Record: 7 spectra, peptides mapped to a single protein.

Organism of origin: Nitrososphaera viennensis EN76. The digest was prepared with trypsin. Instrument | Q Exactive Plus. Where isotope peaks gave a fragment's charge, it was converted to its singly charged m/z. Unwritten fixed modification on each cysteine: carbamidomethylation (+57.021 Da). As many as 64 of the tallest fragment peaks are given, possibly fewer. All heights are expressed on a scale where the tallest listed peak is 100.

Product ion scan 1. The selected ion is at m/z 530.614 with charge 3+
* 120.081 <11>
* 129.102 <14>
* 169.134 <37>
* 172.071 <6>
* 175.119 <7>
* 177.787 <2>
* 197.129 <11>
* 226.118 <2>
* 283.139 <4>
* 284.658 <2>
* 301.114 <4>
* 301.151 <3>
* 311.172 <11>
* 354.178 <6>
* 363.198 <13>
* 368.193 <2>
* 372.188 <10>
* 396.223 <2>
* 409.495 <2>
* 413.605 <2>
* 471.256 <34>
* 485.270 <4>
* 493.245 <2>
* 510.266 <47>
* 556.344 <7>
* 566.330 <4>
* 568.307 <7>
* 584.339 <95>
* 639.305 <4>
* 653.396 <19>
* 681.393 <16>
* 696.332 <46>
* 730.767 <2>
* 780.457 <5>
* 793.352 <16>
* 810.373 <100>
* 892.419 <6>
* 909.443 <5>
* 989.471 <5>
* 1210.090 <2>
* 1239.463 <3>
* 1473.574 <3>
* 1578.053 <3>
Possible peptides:
1. GDKAVIPVNGEFSTR (99%)
Peak assignments: 120.081 (F immonium) | 169.134 (internal-PV-28) | 172.071 (internal-NG) | 175.119 (y1) | 197.129 (internal-PV) | 283.139 (b3-18) | 301.114 (internal-NGE) | 301.151 (b3) | 311.172 (internal-PVN) | 354.178 (b4-18) | 363.198 (y3) | 368.193 (internal-PVNG) | 372.188 (b4) | 471.256 (b5) | 493.245 (y4-17) | 510.266 (y4) | 556.344 (a6) | 566.330 (b6-18) | 584.339 (b6) | 639.305 (y5) | 653.396 (a7) | 681.393 (b7) | 696.332 (y6) | 780.457 (b8) | 793.352 (y7-17) | 810.373 (y7) | 892.419 (y8-17) | 909.443 (y8) | 989.471 (y9-17)

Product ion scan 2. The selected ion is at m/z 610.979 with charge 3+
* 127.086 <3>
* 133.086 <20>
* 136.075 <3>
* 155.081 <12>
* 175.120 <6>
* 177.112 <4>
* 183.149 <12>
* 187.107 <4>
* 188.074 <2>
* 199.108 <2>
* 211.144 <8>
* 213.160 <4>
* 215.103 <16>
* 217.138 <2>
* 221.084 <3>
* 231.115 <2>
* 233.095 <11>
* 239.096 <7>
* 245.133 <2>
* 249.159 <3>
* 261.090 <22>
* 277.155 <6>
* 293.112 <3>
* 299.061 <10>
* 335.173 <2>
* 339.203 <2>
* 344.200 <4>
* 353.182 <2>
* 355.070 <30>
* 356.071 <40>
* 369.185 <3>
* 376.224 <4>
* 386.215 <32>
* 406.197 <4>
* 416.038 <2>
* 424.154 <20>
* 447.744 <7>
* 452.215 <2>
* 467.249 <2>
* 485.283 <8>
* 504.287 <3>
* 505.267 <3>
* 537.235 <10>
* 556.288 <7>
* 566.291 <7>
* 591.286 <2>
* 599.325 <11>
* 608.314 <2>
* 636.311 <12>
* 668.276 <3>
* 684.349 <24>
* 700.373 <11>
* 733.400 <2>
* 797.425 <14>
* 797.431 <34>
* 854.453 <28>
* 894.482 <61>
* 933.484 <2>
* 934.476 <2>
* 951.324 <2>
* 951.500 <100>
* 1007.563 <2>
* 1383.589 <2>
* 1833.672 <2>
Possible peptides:
1. MEYLVMLPGPTNVPNR (99%)
Peak assignments: 127.086 (internal-PG-28) | 136.075 (Y immonium) | 155.081 (internal-PG) | 175.120 (y1) | 183.149 (internal-LP-28) | 199.108 (internal-PT) | 211.144 (internal-LP) | 213.160 (internal-LV) | 217.138 (internal-ML-28) | 231.115 (internal-VM) | 233.095 (a2) | 245.133 (internal-ML) | 249.159 (internal-YL-28) | 261.090 (b2) | 277.155 (internal-YL) | 293.112 (internal-EY) | 344.200 (internal-LVM) | 353.182 (internal-PGPT) | 369.185 (y3-17) | 376.224 (internal-YLV) | 386.215 (y3) | 406.197 (internal-EYL) | 424.154 (b3) | 467.249 (y9-18^2+) | 485.283 (y4) | 505.267 (internal-EYLV) | 537.235 (b4) | 566.291 (internal-PGPTNV) | 599.325 (y5) | 608.314 (a5) | 636.311 (b5) | 700.373 (y6) | 797.425 (y7) | 854.453 (y8) | 933.484 (y9-18) | 934.476 (y9-17) | 951.500 (y9)

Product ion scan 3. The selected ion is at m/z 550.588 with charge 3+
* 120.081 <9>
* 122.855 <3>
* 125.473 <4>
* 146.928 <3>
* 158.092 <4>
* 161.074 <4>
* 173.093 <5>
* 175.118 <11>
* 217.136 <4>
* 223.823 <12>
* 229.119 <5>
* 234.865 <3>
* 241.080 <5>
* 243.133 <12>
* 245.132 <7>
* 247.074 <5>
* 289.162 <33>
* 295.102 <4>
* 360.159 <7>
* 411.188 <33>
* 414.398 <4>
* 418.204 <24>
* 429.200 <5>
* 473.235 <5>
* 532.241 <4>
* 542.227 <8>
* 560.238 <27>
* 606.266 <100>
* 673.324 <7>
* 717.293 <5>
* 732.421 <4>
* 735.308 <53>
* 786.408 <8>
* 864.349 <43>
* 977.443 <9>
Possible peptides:
1. EALDMILEEGMENR (99%)
Peak assignments: 158.092 (y1-17) | 173.093 (a2) | 175.118 (y1) | 217.136 (internal-MI-28) | 229.119 (internal-LD) | 243.133 (internal-LE) | 245.132 (internal-MI) | 247.074 (internal-DM) | 289.162 (y2) | 360.159 (internal-LDM) | 411.188 (b4-18) | 418.204 (y3) | 429.200 (b4) | 532.241 (a5) | 542.227 (b5-18) | 560.238 (b5) | 606.266 (y5) | 673.324 (b6) | 717.293 (y6-18) | 735.308 (y6) | 786.408 (b7) | 864.349 (y7) | 977.443 (y8)

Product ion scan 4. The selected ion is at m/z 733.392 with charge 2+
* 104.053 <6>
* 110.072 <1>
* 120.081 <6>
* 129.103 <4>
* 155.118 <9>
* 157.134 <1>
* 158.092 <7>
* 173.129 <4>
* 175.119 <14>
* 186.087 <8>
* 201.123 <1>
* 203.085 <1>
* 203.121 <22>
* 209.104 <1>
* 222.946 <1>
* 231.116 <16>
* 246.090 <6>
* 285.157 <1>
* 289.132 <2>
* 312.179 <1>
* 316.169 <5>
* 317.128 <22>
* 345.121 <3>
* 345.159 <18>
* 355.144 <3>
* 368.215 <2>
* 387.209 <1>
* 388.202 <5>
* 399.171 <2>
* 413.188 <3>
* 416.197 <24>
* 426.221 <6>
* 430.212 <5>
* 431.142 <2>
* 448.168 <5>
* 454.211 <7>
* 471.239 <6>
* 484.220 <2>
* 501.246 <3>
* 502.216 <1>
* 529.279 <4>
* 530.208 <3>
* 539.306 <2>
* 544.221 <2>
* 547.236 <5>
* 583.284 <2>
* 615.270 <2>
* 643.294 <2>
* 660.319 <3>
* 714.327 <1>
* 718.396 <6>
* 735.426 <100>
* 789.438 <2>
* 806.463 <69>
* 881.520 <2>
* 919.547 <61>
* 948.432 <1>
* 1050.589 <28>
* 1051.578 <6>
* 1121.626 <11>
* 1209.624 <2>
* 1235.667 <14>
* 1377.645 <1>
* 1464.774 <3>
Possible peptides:
1. VMNAMLAPVINHR (99%)
Peak assignments: 104.053 (M immonium) | 110.072 (H immonium) | 158.092 (y1-17) | 175.119 (y1) | 186.087 (internal-NA) | 203.085 (internal-AM) | 203.121 (a2) | 231.116 (b2) | 246.090 (internal-MN) | 312.179 (y2) | 316.169 (internal-AML) | 317.128 (internal-MNA) | 345.159 (b3) | 368.215 (y6^2+) | 387.209 (internal-AMLA) | 388.202 (a4) | 399.171 (b4-17) | 416.197 (b4) | 426.221 (y3) | 430.212 (internal-NAML) | 448.168 (internal-MNAM) | 530.208 (b5-17) | 539.306 (y4) | 547.236 (b5) | 643.294 (b6-17) | 660.319 (b6) | 714.327 (b7-17) | 718.396 (y6-17) | 735.426 (y6) | 789.438 (y7-17) | 806.463 (y7) | 919.547 (y8) | 1050.589 (y9) | 1121.626 (y10) | 1235.667 (y11)

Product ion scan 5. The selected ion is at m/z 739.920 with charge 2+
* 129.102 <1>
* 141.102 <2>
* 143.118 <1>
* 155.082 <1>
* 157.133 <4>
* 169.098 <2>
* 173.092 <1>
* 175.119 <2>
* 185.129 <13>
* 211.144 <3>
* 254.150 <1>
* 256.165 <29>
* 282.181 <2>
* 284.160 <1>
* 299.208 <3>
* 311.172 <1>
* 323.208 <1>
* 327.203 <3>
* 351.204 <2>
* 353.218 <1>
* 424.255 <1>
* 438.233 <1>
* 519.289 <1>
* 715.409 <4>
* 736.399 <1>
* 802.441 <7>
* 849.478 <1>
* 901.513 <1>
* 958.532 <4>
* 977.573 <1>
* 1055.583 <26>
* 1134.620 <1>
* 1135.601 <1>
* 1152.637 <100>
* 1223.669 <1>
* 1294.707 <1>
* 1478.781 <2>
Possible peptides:
1. ALAAPPGVSPVSVSAR (99%)
Peak assignments: 141.102 (internal-AP-28) | 155.082 (internal-PG) | 157.133 (a2) | 169.098 (internal-AP) | 175.119 (y1) | 185.129 (b2) | 254.150 (internal-PGV) | 256.165 (b3) | 284.160 (internal-VSP) | 299.208 (a4) | 327.203 (b4) | 351.204 (internal-PPGV) | 353.218 (internal-LAAP) | 424.255 (b5) | 438.233 (internal-PPGVS) | 519.289 (y5) | 715.409 (y7) | 802.441 (y8) | 901.513 (y9) | 958.532 (y10) | 1055.583 (y11) | 1134.620 (y12-18) | 1135.601 (y12-17) | 1152.637 (y12) | 1223.669 (y13) | 1294.707 (y14)

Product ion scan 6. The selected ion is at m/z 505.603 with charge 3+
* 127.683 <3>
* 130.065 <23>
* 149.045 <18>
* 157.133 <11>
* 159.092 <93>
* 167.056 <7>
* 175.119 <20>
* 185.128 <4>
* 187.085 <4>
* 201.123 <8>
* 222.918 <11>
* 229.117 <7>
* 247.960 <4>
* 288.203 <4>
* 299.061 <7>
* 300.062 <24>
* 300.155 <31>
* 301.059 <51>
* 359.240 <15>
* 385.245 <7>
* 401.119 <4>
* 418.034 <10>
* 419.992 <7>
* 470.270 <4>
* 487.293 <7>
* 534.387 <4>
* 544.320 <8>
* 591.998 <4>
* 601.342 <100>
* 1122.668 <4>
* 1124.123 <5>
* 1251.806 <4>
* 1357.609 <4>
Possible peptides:
1. LADLIDSWGGQAIR (99%)
Peak assignments: 157.133 (a2) | 159.092 (W immonium) | 175.119 (y1) | 185.128 (b2) | 201.123 (internal-DL-28) | 229.117 (internal-DL) | 288.203 (y2) | 300.155 (b3) | 359.240 (y3) | 470.270 (y4-17) | 487.293 (y4) | 544.320 (y5) | 601.342 (y6)

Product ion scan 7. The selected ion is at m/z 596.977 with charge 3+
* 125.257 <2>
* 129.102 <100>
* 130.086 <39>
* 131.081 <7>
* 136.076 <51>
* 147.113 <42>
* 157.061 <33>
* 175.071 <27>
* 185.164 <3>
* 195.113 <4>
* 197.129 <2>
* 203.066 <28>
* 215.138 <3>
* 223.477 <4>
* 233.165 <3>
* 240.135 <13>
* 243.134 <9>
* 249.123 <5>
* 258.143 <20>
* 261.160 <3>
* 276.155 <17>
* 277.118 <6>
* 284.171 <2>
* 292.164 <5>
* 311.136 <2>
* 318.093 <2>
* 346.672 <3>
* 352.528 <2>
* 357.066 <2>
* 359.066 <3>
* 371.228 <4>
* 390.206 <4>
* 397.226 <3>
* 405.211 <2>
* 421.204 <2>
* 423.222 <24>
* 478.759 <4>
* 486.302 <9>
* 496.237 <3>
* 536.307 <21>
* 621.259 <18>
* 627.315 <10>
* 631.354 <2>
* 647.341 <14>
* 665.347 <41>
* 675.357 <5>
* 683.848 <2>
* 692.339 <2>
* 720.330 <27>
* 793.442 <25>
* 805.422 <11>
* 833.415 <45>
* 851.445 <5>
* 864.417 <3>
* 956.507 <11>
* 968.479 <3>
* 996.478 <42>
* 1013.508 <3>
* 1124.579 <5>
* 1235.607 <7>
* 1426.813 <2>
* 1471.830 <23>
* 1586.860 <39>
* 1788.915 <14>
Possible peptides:
1. SDDFRVLYKEIFEK (99%)
Peak assignments: 129.102 (y1-18) | 130.086 (y1-17) | 136.076 (Y immonium) | 147.113 (y1) | 175.071 (a2) | 203.066 (b2) | 215.138 (internal-EI-28) | 233.165 (internal-IF-28) | 243.134 (internal-EI) | 249.123 (internal-FE-28) | 258.143 (y2-18) | 261.160 (internal-IF) | 276.155 (y2) | 277.118 (internal-FE) | 292.164 (internal-YK) | 311.136 (b5^2+) | 318.093 (b3) | 371.228 (internal-KEI) | 397.226 (y6^2+) | 405.211 (y3-18) | 423.222 (y3) | 478.759 (y7^2+) | 536.307 (y4) | 621.259 (b5) | 627.315 (b10^2+) | 647.341 (y5-18) | 665.347 (y5) | 683.848 (b11^2+) | 692.339 (a6) | 720.330 (b6) | 793.442 (y6) | 805.422 (a7) | 833.415 (b7) | 851.445 (y13^2+) | 956.507 (y7) | 968.479 (a8) | 996.478 (b8) | 1124.579 (b9) | 1235.607 (b10-18) | 1471.830 (y11) | 1586.860 (y12) | 1788.915 (parent)

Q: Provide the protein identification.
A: Uncharacterized aminotransferase OR putativesoluble hydrogenase, small subunit (NVIE_011960, A0A060HFQ8).

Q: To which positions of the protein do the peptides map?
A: MEYLVMLPGPTNVPNR (1-16), VMNAMLAPVINHR (17-29), SDDFRVLYKEIFEK (30-43), GDKAVIPVNGEFSTR (76-90), LADLIDSWGGQAIR (91-104), ALAAPPGVSPVSVSAR (191-206), EALDMILEEGMENR (250-263).

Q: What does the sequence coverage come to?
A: Covered residues: 102/381 (27%).